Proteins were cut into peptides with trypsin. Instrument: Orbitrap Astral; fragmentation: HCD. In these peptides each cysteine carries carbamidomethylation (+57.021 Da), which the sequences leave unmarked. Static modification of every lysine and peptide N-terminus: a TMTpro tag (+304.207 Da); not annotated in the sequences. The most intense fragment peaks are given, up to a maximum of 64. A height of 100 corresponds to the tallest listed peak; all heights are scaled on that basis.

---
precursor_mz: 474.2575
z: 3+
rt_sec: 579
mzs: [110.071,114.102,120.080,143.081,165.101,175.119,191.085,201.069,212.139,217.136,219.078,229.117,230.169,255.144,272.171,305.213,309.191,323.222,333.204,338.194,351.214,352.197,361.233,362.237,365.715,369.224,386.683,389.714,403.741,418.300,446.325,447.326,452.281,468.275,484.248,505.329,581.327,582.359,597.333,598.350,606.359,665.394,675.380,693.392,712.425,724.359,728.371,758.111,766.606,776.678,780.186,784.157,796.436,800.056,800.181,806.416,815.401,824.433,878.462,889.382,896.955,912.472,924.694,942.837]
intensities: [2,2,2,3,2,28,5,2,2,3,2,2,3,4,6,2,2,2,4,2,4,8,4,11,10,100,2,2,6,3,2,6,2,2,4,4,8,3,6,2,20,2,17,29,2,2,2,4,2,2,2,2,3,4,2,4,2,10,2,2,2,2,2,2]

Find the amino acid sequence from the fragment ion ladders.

The uncharged mass of the precursor at m/z 474.2575 (3+) is 1419.751 Da.

From a start of water plus a proton (19.018), the y ions read from the C-terminal end:
y1 175.119: +156.101 = R
y2 272.171: +97.052 = P
y3 369.224: +97.053 = P
y4 484.248: +115.024 = D
y5 597.333: +113.085 = L/I
y6 728.371: +131.038 = M
y7 815.401: +87.030 = S
Step from the last y ion to MH+: 605.36 = residues left unassigned

b series (read from the N-terminus; start 1.007, a proton):
b1 362.237: +361.230 = G with the terminal +304.21
b3 606.359: +244.122 = a gap, perhaps F + P, or L/I + M
b4 693.392: +87.033 = S
b5 824.433: +131.041 = M

The steps fix G(244.122 Da)SMLDPPR, where a mass stands for residues that they leave open. Each L may be isoleucine.

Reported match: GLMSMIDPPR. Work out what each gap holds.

LM weighs 244.125, for the gap of 244.122.
The peptide's calculated mass is 1419.754 Da.

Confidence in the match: secure
Interpreted peaks: 175.119: y1, 272.171: y2, 369.224: y3, 484.248: y4, 597.333: y5, 728.371: y6, 815.401: y7, 362.237: b1, 606.359: b3, 693.392: b4, 824.433: b5, 255.144: y2-NH3, 351.214: y3-H2O, 352.197: y3-NH3, 675.380: b4-H2O, 806.416: b5-H2O, 447.326: a2, 665.394: a4, 796.436: a5, 191.085: internal-MS-CO, 201.069: internal-MS-H2O, 219.078: internal-MS, 229.117: internal-ID, 305.213: intact tag